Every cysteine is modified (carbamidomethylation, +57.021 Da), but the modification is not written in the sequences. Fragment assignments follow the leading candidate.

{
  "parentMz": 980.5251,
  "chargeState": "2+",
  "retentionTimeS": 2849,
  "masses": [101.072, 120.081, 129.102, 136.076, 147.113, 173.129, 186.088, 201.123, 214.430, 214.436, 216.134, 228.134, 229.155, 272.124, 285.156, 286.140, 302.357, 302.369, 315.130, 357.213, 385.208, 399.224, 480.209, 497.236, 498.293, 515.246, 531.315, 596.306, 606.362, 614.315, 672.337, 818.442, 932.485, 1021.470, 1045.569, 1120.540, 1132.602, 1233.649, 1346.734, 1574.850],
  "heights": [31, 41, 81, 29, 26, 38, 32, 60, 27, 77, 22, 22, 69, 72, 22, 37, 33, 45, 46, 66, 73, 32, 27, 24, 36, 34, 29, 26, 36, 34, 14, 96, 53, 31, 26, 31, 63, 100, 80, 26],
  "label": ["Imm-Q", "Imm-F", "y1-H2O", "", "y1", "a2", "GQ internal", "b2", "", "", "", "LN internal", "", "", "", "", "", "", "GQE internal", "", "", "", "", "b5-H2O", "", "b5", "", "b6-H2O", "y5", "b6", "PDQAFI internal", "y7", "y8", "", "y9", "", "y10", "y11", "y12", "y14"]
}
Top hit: SLGQEVLTSLNPDQAFIK, 99%
Error: +2.2 ppm; Explained intensity: 57%; Bond coverage: 11 of 17; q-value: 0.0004; From protein: Signal recognition particle protein (ffh, A0AAP3HFS4); Protein's organism: Legionella pneumophila; Measured neutral mass: 1959.036 Da; Residues whose order the peaks leave open: S1-L2, G3-Q4, P12-D13, Q14-I17

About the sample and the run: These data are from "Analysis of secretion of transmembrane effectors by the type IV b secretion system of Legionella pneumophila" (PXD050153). The sample was sourced from Legionella pneumophila. Digestion protease: trypsin. Fragmentation was carried out by HCD, with Q Exactive as the instrument.